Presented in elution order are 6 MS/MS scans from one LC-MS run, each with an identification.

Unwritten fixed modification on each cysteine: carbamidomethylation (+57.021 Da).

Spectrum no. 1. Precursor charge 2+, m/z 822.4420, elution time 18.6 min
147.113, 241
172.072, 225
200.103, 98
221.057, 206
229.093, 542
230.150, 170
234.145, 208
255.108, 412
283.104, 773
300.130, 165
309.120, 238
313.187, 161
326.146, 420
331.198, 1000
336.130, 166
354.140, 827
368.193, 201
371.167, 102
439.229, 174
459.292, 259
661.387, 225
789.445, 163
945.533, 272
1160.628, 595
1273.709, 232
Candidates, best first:
  GNGAAISQGVQTTKPSK [99%]
Modifications: none; Monoisotopic mass: 1642.8638 Da; Error: +3.4 ppm; Explained intensity: 77%; Backbone bonds with an ion: 12 of 16; Organism: Equus caballus; Residues whose order the peaks leave open: G1-N2, S7-Q8, G9-V10
Annotated peaks: y1+ (147.113) | y2+ (234.145) | y3+ (331.198) | y4+ (459.292) | y6+ (661.387) | y7+ (789.445) | y9+ (945.533) | y11+ (1160.628) | y12+ (1273.709) | b2+ (172.072) | b3+ (229.093) | b4+ (300.130) | b5+ (371.167) | y3-H2O+ (313.187) | b4-NH3+ (283.104) | b5-NH3+ (354.140) | GAA internal (200.103) | TK internal (230.150)

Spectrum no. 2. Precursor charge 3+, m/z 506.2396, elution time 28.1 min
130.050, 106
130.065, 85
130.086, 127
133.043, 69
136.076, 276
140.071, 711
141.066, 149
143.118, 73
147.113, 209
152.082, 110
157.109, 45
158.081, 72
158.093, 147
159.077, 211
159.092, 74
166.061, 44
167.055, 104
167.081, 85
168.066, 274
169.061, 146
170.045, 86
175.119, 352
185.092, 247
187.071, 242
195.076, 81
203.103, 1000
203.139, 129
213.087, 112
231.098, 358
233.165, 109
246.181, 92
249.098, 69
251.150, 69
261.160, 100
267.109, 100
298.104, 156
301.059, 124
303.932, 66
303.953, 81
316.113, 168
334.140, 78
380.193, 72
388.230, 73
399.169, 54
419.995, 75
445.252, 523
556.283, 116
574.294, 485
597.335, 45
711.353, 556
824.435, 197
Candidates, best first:
  TEEGEFLHEGGGVR [99%]
Modifications: none; Monoisotopic mass: 1515.6954 Da; Error: +1.0 ppm; Explained intensity: 60%; Backbone bonds with an ion: 7 of 13; Organism: Equus caballus; Residues whose order the peaks leave open: T1-E2, E3-F6, G11-V13
Annotated peaks: y1+ (175.119) | y4+ (388.230) | y5+ (445.252) | y6+ (574.294) | y7+ (711.353) | y8+ (824.435) | b2+ (231.098) | y1-H2O+ (157.109) | y1-NH3+ (158.093) | y6-H2O+ (556.283) | b2-H2O+ (213.087) | a2+ (203.103) | EG-CO internal (159.077) | EG-H2O internal (169.061) | EG internal (187.071) | FL-CO internal (233.165) | HE-H2O internal (249.098) | LH internal (251.150) | FL internal (261.160) | HE internal (267.109) | EEG-H2O internal (298.104) | EEG internal (316.113) | GEF internal (334.140) | LHE internal (380.193)

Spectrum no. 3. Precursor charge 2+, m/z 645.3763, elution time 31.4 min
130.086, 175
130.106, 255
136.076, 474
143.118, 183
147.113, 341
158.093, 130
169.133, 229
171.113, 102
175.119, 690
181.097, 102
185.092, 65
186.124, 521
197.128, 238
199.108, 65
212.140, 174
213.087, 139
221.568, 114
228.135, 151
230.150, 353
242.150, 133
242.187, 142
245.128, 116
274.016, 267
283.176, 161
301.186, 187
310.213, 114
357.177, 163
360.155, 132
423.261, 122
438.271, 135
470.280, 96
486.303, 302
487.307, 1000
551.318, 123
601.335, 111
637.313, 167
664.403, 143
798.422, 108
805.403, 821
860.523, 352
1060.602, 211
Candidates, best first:
  TKAEPVIQYLK [99%]
Modifications: none; Monoisotopic mass: 1288.7391 Da; Error: -0.8 ppm; Explained intensity: 35%; Backbone bonds with an ion: 7 of 10; Organism: Equus caballus; Residues whose order the peaks leave open: T1-K2, P5-V6, Y9-L10
Annotated peaks: y1+ (147.113) | y3+ (423.261) | y4+ (551.318) | y5+ (664.403) | y7+ (860.523) | y9+ (1060.602) | b2+ (230.150) | b3+ (301.186) | y1-NH3+ (130.086) | y2-H2O+ (242.187) | b2-H2O+ (212.140) | b3-H2O+ (283.176) | PVI internal (310.213) | PVIQ internal (438.271) | PVIQY internal (601.335) | immonium Y (136.076)

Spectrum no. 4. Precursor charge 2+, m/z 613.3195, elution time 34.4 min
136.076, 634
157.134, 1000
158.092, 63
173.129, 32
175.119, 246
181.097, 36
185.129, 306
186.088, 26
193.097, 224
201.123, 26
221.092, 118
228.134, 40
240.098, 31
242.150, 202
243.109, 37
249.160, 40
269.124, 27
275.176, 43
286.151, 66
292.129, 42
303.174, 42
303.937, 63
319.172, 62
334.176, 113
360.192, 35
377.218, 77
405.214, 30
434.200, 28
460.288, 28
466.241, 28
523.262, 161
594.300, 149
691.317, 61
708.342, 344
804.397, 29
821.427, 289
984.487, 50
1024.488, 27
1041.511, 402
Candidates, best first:
  AIGYLNAGYQR [99%]
Modifications: none; Monoisotopic mass: 1224.6251 Da; Error: -0.5 ppm; Explained intensity: 91%; Backbone bonds with an ion: 9 of 10; Organism: Equus caballus; Residues whose order the peaks leave open: A1-I2
Annotated peaks: y1+ (175.119) | y2+ (303.174) | y3+ (466.241) | y4+ (523.262) | y5+ (594.300) | y6+ (708.342) | y7+ (821.427) | y8+ (984.487) | y9+ (1041.511) | b2+ (185.129) | b3+ (242.150) | b4+ (405.214) | y1-NH3+ (158.092) | y2-NH3+ (286.151) | y6-NH3+ (691.317) | y7-NH3+ (804.397) | y9-NH3+ (1024.488) | a2+ (157.134) | a4+ (377.218) | NA internal (186.088) | GY-CO internal (193.097) | GY internal (221.092) | LN internal (228.134) | NAG internal (243.109) | YQ internal (292.129) | IGY internal (334.176) | immonium Y (136.076)

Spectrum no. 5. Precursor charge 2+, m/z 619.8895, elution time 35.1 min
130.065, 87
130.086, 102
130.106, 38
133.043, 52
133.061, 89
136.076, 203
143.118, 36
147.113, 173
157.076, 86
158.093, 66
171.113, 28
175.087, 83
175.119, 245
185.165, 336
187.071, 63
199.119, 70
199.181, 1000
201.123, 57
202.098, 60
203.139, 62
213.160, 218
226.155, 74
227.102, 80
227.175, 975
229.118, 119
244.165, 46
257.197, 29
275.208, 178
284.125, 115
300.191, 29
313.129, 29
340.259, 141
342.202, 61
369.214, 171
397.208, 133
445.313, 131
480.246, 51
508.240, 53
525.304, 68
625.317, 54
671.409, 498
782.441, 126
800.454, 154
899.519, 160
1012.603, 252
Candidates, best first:
  LLLVEPEGIKK [99%]
Modifications: none; Monoisotopic mass: 1237.7646 Da; Error: -0.1 ppm; Explained intensity: 76%; Backbone bonds with an ion: 7 of 10; Organism: Equus caballus; Residues whose order the peaks leave open: P6-E7, G8-I9
Annotated peaks: y1+ (147.113) | y2+ (275.208) | y4+ (445.313) | y6+ (671.409) | y7+ (800.454) | y8+ (899.519) | y9+ (1012.603) | b2+ (227.175) | b3+ (340.259) | y1-NH3+ (130.086) | y2-H2O+ (257.197) | y7-H2O+ (782.441) | a2+ (199.181) | GI-CO internal (143.118) | GI internal (171.113) | LV-CO internal (185.165) | EG internal (187.071) | VE-CO internal (201.123) | LV internal (213.160) | EP internal (227.102) | VE internal (229.118) | PEG internal (284.125) | LVE internal (342.202) | PEGI internal (397.208) | PEGIK internal (525.304)

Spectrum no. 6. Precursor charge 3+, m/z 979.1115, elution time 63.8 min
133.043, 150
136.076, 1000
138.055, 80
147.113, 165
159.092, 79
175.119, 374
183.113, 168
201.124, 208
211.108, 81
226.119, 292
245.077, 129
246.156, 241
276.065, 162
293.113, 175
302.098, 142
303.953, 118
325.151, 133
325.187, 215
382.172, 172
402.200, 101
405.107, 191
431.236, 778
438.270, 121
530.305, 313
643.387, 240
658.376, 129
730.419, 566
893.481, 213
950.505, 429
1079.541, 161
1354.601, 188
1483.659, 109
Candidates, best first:
  EVNGFWTNEVLYECDEGYSLVGQAR [90%]
Modifications: only the fixed ones; Monoisotopic mass: 2934.3130 Da; Error: -0.1 ppm; Explained intensity: 82%; Backbone bonds with an ion: 11 of 24; Organism: Equus caballus; Residues whose order the peaks leave open: E1-Y12, C14-D15, G22-Q23
Annotated peaks: y1+ (175.119) | y2+ (246.156) | y4+ (431.236) | y5+ (530.305) | y6+ (643.387) | y7+ (730.419) | y8+ (893.481) | y9+ (950.505) | y10+ (1079.541) | y12+ (1354.601) | y13+ (1483.659) | b2-H2O+ (211.108) | b3-H2O+ (325.151) | b4-H2O+ (382.172) | a2+ (201.124) | DE internal (245.077) | CD internal (276.065) | YE internal (293.113) | DEG internal (302.098) | ECD internal (405.107) | immonium C(cam) (133.043) | immonium Y (136.076) | immonium W (159.092)

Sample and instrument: The sample was taken from Equus caballus. The study profiles the equine synovial fluid proteome to find protein markers that separate septic from non-septic joint disease, and osteoarthritis from osteochondrosis. Synovial fluid from clinically diagnosed horses and from healthy abattoir joints was compared by label-free quantitative proteomics. The runs here cover the healthy, osteoarthritis and osteochondrosis groups. Experimental condition: material: synovial fluid; health: osteochondrosis; extract: ProteoMiner low-abundance protein enrichment, on-bead tryptic digest. The sample was digested using trypsin. The experiment used Q Exactive as its mass spectrometer.